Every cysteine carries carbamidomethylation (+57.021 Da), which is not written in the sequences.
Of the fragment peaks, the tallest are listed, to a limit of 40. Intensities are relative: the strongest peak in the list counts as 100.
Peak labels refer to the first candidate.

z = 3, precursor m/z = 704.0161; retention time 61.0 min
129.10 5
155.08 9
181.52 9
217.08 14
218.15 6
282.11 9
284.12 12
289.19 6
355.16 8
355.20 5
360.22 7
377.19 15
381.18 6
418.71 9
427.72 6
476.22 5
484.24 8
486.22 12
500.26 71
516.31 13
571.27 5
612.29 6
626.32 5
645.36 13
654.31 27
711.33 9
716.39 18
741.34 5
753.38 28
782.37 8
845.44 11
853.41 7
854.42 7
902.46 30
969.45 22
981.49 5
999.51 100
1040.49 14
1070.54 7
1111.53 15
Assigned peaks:
* 218.15 = y2+ +AK
* 289.19 = y3+ +A
* 360.22 = y4+ +A
* 516.31 = y6+ +GV
* 645.36 = y7+ +E
* 716.39 = y8+ +A
* 845.44 = y9+ +E
* 902.46 = y10+ +G
* 999.51 = y11+ +P
* 500.26 = y11++
* 1070.54 = y12+ +A
* 486.22 = b5+
* 654.31 = b7+ +PA
* 753.38 = b8+ +V
* 854.42 = b9+ +T
* 969.45 = b10+ +D
* 1040.49 = b11+ +A
* 1111.53 = b12+ +A
* 129.10 = y1-H2O+
* 282.11 = b3-H2O+
* 381.18 = b4-H2O+
* 626.32 = a7+
* 155.08 = int PG
* 217.08 = int TD
* 284.12 = int PGE
* 355.16 = int DAAP
* 484.24 = int PAVTD
Best candidate: DPSVSPAVTDAAPGEAEGVAAAK (98%)
Modified residues: none
Chemical formula: C89H144N24O35
Error: +1.8 ppm
Intensity explained: 84%
Bonds covered: 15 of 22
From protein: Nuclear factor NF4 (TGME49_205580, A0A125YNJ5)
Position in protein: 345-367
Observed mass: 2109.026 Da

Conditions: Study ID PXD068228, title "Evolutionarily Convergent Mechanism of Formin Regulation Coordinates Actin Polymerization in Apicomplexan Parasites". The sample analysed here came from Toxoplasma gondii ME49. Conditions of this sample: strain: ME49; extract: in-gel tryptic digest. Peptides were produced with trypsin as the protease. Instrument: Orbitrap Eclipse.